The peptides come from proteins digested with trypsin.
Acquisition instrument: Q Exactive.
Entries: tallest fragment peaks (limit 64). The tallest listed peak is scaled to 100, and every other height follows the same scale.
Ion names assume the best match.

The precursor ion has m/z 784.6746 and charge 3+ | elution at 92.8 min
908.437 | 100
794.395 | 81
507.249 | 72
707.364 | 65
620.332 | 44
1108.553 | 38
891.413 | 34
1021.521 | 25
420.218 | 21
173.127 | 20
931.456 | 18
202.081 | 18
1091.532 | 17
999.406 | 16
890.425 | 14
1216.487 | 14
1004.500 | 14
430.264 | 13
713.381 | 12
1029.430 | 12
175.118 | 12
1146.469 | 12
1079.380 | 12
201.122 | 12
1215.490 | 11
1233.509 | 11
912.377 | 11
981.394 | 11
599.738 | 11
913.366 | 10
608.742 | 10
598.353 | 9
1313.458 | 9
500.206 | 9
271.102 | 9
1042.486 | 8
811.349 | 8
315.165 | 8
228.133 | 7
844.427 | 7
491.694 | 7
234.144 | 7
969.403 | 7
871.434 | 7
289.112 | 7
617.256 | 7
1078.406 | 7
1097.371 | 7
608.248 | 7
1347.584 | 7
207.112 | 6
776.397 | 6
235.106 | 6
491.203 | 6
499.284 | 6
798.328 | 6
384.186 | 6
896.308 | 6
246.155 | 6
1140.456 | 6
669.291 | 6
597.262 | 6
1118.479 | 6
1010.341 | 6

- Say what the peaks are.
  {"173.127": "internal-SL-CO", "175.118": "y1", "201.122": "internal-SL", "202.081": "internal-NS", "207.112": "internal-SF-CO", "228.133": "internal-LN", "235.106": "internal-SF", "246.155": "y2", "271.102": "internal-NSS-H2O", "289.112": "internal-NSS", "315.165": "internal-SLN", "420.218": "y4", "500.206": "b10-H3PO4^2", "507.249": "y5", "617.256": "b12-H3PO4^2", "620.332": "y6", "669.291": "b7-H3PO4", "707.364": "y7", "794.395": "y8", "798.328": "b8-H3PO4", "890.425": "y9-H2O", "891.413": "y9-NH3", "896.308": "b8", "908.437": "y9", "912.377": "b9-H3PO4", "999.406": "b10-H3PO4", "1004.500": "y10-NH3", "1021.521": "y10", "1079.380": "b10-H2O", "1091.532": "y11-NH3", "1108.553": "y11", "1146.469": "b11-H3PO4", "1233.509": "b12-H3PO4"}

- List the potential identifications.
  GVS[+79.9663]GDRDENSFSLNSSLSSSAR (0.99)

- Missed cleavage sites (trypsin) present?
  Number missed: 1, directly after R6.

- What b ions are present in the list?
  b8.